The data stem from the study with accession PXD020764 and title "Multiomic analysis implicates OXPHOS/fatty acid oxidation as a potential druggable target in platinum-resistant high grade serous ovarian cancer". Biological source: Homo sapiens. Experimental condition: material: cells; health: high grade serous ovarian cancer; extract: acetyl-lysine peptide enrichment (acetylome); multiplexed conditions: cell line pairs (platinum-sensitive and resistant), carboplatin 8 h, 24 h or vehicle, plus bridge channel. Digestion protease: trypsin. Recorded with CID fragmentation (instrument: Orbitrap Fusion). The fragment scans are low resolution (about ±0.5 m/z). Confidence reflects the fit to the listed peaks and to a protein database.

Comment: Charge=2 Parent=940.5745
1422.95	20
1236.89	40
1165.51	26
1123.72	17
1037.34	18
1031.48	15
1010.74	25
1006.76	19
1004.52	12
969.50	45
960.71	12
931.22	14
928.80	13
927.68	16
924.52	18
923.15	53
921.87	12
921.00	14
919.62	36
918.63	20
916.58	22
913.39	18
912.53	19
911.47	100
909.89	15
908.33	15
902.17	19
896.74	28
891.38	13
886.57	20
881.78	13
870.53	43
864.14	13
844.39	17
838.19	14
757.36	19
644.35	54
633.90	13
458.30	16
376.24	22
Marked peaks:
911.47  y8
1010.74  y9 +V
1123.72  y10 +L
1236.89  y11 +L
1422.95  y13 +AD
458.30  b2 +(+229.16)-LD
644.35  b4 +AD
757.36  b5 +L
870.53  b6 +L
969.50  b7 +V
912.53  y8 iso1
Leading candidate: (+229.16)-LDADLLVPASVK(+42.01)VLR
Estimated confidence: highly likely, 90%
Molecular formula: C83[13C]4H151N20[15N]O24
Theoretical neutral mass: 1879.1345 Da
Matched intensity: 43%
Source protein: PH-interacting protein (PHIP, Q8WWQ0)
Residues: 1725-1739
Taxon: Homo sapiens
Residues whose order the peaks leave open: L1-D2, A3-D4, P8-R15